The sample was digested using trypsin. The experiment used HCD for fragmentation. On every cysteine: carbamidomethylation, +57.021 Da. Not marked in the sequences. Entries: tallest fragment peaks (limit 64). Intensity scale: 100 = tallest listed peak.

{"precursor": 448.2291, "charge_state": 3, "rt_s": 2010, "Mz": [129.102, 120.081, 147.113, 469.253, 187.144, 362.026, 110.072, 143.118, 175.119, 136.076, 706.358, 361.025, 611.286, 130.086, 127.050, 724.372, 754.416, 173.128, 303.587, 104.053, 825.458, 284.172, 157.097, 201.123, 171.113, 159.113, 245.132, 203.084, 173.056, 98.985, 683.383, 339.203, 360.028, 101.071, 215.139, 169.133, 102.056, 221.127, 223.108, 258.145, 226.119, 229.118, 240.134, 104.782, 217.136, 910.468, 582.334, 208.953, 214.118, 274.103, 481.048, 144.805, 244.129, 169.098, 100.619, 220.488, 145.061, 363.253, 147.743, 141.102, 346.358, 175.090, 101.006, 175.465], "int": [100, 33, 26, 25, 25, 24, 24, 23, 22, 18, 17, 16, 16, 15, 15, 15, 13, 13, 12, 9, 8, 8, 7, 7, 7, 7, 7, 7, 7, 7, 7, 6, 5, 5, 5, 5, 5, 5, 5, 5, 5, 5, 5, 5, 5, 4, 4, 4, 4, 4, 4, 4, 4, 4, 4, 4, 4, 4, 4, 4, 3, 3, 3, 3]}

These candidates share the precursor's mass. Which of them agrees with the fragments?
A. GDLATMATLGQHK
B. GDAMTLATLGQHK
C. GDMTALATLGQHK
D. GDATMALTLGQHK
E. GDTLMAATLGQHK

Choice E, GDTLMAATLGQHK. Compare the matched b and y ions: 7 for A, 7 for B, 7 for C, 6 for D and 9 for E.

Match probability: 0.99
Marked peaks:
m/z 101.071: Q immonium
m/z 104.053: M immonium
m/z 110.072: H immonium
m/z 129.102: y1-H2O
m/z 130.086: y1-NH3
m/z 145.061: a2
m/z 147.113: y1
m/z 173.056: b2
m/z 226.119: int(AAT-H2O)
m/z 244.129: int(AAT)
m/z 274.103: b3
m/z 284.172: y2
m/z 469.253: y4
m/z 582.334: y5
m/z 683.383: y6
m/z 754.416: y7
m/z 825.458: y8